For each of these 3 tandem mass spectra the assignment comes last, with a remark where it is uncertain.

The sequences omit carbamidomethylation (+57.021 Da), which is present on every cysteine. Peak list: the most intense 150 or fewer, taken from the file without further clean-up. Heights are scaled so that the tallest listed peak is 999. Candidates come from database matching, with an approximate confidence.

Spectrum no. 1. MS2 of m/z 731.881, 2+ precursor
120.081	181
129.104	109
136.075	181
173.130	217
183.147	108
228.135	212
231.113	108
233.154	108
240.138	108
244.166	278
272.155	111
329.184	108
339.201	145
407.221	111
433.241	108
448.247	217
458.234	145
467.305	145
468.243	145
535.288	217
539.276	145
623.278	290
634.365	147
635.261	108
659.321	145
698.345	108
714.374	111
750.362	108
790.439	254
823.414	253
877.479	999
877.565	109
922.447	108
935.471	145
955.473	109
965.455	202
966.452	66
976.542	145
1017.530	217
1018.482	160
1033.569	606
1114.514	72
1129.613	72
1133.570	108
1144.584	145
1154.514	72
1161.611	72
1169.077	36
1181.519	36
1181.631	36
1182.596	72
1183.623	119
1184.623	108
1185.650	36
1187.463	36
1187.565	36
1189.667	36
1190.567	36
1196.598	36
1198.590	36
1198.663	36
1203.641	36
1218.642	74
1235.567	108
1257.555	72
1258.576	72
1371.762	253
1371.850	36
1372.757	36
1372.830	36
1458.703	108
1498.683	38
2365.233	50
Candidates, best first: no confident match

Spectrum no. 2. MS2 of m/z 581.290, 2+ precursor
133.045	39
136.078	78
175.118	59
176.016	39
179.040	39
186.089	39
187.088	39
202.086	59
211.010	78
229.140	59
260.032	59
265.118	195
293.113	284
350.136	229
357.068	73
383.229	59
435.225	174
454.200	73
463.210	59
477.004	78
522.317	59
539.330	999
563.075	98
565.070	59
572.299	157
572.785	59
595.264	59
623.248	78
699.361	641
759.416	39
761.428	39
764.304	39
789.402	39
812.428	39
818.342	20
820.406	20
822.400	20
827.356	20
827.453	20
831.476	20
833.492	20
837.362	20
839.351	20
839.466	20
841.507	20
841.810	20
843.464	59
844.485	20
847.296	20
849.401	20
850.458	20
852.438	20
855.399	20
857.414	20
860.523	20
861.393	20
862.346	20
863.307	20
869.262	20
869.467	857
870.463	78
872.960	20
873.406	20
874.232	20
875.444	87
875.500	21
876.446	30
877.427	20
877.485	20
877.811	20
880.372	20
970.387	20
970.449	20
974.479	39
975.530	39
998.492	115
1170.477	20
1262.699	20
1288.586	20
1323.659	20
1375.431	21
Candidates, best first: unknown

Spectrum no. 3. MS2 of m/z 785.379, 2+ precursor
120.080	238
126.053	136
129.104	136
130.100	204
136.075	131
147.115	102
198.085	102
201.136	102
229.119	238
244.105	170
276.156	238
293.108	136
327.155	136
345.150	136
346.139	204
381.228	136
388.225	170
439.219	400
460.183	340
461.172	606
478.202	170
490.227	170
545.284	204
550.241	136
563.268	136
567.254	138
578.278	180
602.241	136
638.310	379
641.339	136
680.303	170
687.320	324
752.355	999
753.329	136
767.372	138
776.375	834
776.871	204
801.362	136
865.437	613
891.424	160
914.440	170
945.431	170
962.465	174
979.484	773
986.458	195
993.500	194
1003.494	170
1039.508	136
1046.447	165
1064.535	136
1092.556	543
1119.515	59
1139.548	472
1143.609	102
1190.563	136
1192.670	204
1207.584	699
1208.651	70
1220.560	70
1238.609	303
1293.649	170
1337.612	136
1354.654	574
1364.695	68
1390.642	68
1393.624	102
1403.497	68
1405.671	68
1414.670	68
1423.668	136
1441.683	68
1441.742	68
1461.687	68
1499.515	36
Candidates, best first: no peptide assigned

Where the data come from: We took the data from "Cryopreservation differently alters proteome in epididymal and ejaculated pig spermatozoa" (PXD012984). The biological material was derived from Sus scrofa domesticus. Sample details: material: spermatozoa. The protein sample was treated with trypsin for digestion. Instrument used: TripleTOF 5600.